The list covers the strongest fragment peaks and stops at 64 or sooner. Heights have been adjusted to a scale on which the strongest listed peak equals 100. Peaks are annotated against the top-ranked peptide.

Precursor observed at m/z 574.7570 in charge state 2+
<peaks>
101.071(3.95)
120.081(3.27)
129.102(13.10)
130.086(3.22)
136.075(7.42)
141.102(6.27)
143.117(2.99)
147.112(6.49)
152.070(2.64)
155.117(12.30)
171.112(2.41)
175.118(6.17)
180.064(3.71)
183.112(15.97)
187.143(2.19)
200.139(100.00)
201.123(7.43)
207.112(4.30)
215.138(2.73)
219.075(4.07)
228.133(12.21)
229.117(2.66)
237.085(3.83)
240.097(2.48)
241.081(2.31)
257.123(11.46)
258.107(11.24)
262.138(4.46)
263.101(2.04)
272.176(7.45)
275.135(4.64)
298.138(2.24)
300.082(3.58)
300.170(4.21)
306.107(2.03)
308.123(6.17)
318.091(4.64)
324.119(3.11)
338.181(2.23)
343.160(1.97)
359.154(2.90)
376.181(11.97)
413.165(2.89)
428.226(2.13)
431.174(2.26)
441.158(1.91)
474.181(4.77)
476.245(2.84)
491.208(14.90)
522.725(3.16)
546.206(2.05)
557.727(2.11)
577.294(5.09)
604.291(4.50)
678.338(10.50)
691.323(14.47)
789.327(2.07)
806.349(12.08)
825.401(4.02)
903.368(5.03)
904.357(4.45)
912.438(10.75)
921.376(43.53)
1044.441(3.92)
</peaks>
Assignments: y1 (147.112) | y2 (262.138) | y3 (376.181) | y4 (491.208) | y5 (604.291) | y6 (691.323) | y7 (806.349) | y8 (921.376) | b2 (228.133) | b3 (343.160) | y1-18 (129.102) | y1-17 (130.086) | y3-17 (359.154) | y4-17 (474.181) | y7-17 (789.327) | y8-18 (903.368) | y8-17 (904.357) | b4-17 (441.158) | a2 (200.139) | int. SI-18 (183.112) | int. SI (201.123) | int. ID (229.117) | int. DDS-18 (300.082) | int. DDS (318.091) | int. IDDS (431.174)
Proposed sequence: NIDDSIDNDK
Chance of being right: 99%
Runners-up: n/a
Modified residues: none
Bond coverage: 8 of 9
Source protein: Polyadenylate-binding protein 1-A (pabpc1A, Q54BM2)
Location: 290-299

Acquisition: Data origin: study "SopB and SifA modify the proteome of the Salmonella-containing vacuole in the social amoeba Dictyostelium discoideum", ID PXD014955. The study's record names Dictyostelium discoideum and Salmonella enterica subsp. enterica serovar Typhimurium str. 14028S. Sample conditions: fraction: gel slice 4. Peptides were produced with trypsin as the protease. Spectra from Q Exactive, fragmentation method HCD.